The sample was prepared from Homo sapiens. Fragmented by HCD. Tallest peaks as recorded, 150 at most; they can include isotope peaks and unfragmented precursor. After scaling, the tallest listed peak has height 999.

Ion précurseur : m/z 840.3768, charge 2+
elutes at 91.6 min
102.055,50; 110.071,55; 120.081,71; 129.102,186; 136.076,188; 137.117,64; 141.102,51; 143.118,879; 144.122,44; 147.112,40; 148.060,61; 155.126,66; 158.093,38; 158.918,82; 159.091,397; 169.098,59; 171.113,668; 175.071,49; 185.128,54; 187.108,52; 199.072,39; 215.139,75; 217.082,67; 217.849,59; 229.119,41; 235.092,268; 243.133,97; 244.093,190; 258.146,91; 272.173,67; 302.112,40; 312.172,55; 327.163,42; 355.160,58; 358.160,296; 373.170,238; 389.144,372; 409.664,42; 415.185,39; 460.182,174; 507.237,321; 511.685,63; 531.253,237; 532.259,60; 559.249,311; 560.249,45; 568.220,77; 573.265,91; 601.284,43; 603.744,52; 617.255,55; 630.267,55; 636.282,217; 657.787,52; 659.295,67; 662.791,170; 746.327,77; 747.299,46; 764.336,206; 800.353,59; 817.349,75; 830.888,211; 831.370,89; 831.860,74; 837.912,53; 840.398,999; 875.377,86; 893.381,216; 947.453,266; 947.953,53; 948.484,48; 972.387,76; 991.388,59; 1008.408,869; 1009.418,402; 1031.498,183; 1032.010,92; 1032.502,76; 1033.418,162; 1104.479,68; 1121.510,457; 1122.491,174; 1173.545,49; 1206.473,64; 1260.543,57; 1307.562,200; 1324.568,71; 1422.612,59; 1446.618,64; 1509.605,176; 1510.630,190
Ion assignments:
148.060,y1 +E
235.092,y2 +S
507.237,y5 +KGS
636.282,y6 +E
764.336,y7 +Q
893.381,y8 +E
1008.408,y9 +D
1121.510,y10 +I
1307.562,y11 +W
1422.612,y12 +D
1509.605,y13 +S
171.113,b2 +AV
258.146,b3 +S
373.170,b4 +D
559.249,b5 +W
217.082,y2-H2O
746.327,y7-H2O
747.299,y7-NH3
875.377,y8-H2O
991.388,y9-NH3
1104.479,y10-NH3
355.160,b4-H2O
143.118,a2
531.253,a5
831.370,p-H2O^2+
831.860,p-NH3^2+
169.098,internal VS-H2O
175.071,internal SS
187.108,internal VS
229.119,internal ID
302.112,internal DW
358.160,internal IDE
389.144,internal SDW
102.055,immonium E
159.091,immonium W
144.122,a2 isotope
532.259,a5 isotope
560.249,b5 isotope
1009.418,y9 isotope
Likeliest peptide: AVSDWIDEQEKGSSE (0.99)
Modifications: none | Elemental formula: C70H106N18O30 | Calculated mass: 1678.7322 Da | Mass error: +4.1 ppm | Protein: Interleukin enhancer-binding factor 3 (ILF3, Q12906) | Protein's organism: Homo sapiens